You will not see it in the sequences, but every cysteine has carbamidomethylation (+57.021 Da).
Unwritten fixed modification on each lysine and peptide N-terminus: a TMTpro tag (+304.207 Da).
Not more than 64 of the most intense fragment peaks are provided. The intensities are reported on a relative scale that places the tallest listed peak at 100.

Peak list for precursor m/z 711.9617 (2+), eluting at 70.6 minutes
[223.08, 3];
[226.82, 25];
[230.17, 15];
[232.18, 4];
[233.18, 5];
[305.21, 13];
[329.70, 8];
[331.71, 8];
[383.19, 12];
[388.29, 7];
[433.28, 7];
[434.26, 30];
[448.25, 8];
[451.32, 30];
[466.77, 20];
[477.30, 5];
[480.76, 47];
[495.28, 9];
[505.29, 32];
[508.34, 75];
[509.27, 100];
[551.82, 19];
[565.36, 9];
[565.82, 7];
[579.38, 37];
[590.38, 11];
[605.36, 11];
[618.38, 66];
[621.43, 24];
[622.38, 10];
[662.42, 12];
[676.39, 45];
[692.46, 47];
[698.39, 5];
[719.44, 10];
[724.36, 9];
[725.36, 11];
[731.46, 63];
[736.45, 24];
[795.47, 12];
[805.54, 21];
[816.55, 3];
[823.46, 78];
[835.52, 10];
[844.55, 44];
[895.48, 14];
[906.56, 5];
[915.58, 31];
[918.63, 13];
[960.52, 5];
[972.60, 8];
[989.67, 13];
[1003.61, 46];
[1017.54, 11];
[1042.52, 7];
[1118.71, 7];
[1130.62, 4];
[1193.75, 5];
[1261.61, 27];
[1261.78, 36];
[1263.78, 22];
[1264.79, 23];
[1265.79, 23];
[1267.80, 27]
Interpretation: EALILAGK 99%
Modifications: only the fixed ones
Formula: C53[13C]14H117N11[15N]4O17
Monoisotopic mass: 1421.9103 Da
Precursor error: -1.0 ppm
Cleavages seen: 7 of 7
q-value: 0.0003
Taxon: Bdellovibrio bacteriovorus
Neutral mass: 1421.909 Da
Assigned peaks: 305.21 cleaved tag; 434.26 b1; 451.32 y1; 477.30 a2; 505.29 b2; 508.34 y2; 579.38 y3; 590.38 a3; 618.38 b3; 692.46 y4; 731.46 b4; 805.54 y5; 816.55 a5; 844.55 b5; 915.58 b6; 918.63 y6; 972.60 b7; 989.67 y7
Another precursor seems to contribute: QATAFHGIPAVDLGK/3 at m/z 711.75, with 605.36 b3; 621.43 y3; 676.39 b4; 736.45 y4; 823.46 b5; 835.52 y5; 906.56 y6; 960.52 b6; 1003.61 y7; 1017.54 b7; 1130.62 b8

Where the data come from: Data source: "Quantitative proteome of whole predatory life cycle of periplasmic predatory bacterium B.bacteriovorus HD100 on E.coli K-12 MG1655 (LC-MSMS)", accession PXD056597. Derived from Bdellovibrio bacteriovorus HD100. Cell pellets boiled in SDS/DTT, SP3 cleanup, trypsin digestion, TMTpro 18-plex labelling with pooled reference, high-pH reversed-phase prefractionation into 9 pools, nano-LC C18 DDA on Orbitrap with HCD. The sample: strain: HD100 and K-12 MG1655; material: cell pellet; genotype: wild type; medium: Ca/HEPES buffer. Proteins were proteolysed with trypsin. Source instrument: Orbitrap Fusion Lumos.